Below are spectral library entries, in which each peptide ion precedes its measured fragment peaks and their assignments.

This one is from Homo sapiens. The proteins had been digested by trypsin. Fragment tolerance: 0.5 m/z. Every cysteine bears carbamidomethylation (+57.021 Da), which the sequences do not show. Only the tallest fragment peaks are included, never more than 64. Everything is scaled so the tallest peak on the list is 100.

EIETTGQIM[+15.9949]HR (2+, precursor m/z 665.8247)
312.15 = 1% <y(2)> | 379.63 = 1% | 396.42 = 1% | 441.28 = 1% | 459.29 = 1% | 480.41 = 2% <y(8)(2+)> | 504.01 = 2% | 536.13 = 3% | 538.16 = 4% | 539.27 = 1% |
544.68 = 5% <y(9)(2+)> | 562.54 = 2% | 572.20 = 4% <y(4)> | 616.81 = 4% | 624.66 = 11% | 625.48 = 5% | 634.05 = 16% | 648.14 = 14% | 648.88 = 3% | 657.01 = 100% <precursor-18(2+)> |
700.34 = 2% <y(5)> | 741.49 = 2% | 757.39 = 9% <y(6)> | 828.79 = 2% | 858.51 = 3% <y(7)> | 891.35 = 1% | 902.05 = 1% | 959.35 = 2% | 960.27 = 1% | 1074.76 = 1%
Chance of being right: 99%

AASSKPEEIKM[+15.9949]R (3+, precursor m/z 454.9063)
142.09 = 2% | 143.04 = 6% <b(2)> | 175.22 = 1% | 182.00 = 3% | 226.95 = 1% | 238.86 = 2% | 250.81 = 5% | 258.13 = 7% | 272.22 = 5% | 282.15 = 15% <y(4)(2+)> |
282.78 = 20% | 292.84 = 8% | 295.71 = 6% | 337.99 = 15% | 344.24 = 15% | 346.66 = 10% <y(5)(2+)> | 347.49 = 16% | 372.73 = 13% | 377.24 = 11% | 401.63 = 14% |
407.73 = 76% <y(10)(3+)> | 427.97 = 45% | 431.46 = 27% <y(11)(3+)> | 433.83 = 100% | 443.04 = 79% | 443.74 = 20% | 445.33 = 24% <b(5)> | 459.88 = 18% <y(7)(2+)> | 529.60 = 2% | 563.49 = 5% <y(4)> |
567.75 = 12% <y(9)(2+)> | 578.90 = 12% | 593.69 = 21% | 602.15 = 12% | 610.83 = 93% <y(10)(2+)> | 611.49 = 47% | 623.05 = 3% | 646.38 = 20% <y(11)(2+)> | 671.37 = 1% <b(7)> | 674.43 = 3% <y(5)-18> |
692.30 = 1% <y(5)> | 692.90 = 4% | 719.43 = 2% | 747.45 = 3% | 749.65 = 4% | 764.60 = 6% | 772.08 = 6% | 773.36 = 3% | 782.41 = 4% <b(8)-18> | 800.18 = 4% <b(8)> |
801.32 = 3% | 802.39 = 6% | 853.94 = 2% | 918.22 = 5% | 919.56 = 1%
Chance of being right: 99%